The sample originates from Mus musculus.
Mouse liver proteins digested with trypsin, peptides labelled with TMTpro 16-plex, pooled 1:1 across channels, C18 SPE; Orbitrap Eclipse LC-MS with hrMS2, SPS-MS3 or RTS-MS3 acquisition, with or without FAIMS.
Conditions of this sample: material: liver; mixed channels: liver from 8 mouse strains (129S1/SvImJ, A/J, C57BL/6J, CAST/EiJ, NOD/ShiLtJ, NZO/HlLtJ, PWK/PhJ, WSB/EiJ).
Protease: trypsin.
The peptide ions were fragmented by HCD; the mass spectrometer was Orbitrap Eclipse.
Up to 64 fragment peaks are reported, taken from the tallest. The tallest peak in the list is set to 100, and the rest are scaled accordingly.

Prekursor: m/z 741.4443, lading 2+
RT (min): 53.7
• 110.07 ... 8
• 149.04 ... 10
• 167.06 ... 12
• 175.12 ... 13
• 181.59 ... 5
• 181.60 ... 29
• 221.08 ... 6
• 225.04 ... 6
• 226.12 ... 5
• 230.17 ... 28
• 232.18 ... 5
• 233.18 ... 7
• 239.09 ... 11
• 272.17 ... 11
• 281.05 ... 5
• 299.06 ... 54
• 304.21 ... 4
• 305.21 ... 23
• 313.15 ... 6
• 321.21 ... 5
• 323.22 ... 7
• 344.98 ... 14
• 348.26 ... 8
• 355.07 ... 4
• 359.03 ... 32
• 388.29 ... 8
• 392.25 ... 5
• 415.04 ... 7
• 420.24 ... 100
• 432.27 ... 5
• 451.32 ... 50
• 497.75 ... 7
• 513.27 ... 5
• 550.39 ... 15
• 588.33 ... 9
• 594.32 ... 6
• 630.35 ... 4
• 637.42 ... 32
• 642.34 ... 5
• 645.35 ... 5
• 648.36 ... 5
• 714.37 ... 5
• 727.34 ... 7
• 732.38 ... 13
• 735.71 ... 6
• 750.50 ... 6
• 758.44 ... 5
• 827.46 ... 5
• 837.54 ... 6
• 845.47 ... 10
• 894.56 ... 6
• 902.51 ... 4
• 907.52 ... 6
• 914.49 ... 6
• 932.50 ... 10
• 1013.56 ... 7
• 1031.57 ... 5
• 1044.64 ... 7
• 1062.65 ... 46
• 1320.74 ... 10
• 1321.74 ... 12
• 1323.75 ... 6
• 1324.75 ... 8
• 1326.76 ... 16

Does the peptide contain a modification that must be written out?
Yes. Mods: a TMTpro tag on the N-terminus and a TMTpro tag on K9.

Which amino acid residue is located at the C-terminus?
Lysine, K.

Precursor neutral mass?
Computed: 1480.874 Da. Method: (m/z − 1.00728) × 2.

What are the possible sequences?
[TMTpro]-DPAGSISVK[TMTpro]
Certainty: almost certain

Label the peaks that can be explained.
b1 = 420.24 | y1 = 451.32 | y8 = 1062.65 | y3 = 637.42 | cleaved tag = 305.21 | y2 = 550.39 | b5 = 732.38 | b6 = 845.47 | b7 = 932.50 | b3 = 588.33 | b8-H2O = 1013.56 | y8-H2O = 1044.64 | y6 = 894.56 | y5 = 837.54 | b7-H2O = 914.49 | PAGS internal = 313.15 | y4 = 750.50 | b4 = 645.35 | PAGSIS internal = 513.27 | b8 = 1031.57 | b6-H2O = 827.46 | PAG internal = 226.12 | a1 = 392.25 | b5-H2O = 714.37

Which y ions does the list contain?
y1, y2, y3, y4, y5, y6 and y8.

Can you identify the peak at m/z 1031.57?
The annotation at m/z 1031.57 is b8, which stands for the first 8 residues (DPAGSISV), charge 1+.

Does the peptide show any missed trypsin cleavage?
The peptide contains none.

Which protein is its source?
Cordon-bleu protein-like 1 (Cobll1, Q3UMF0), residues 512 to 520.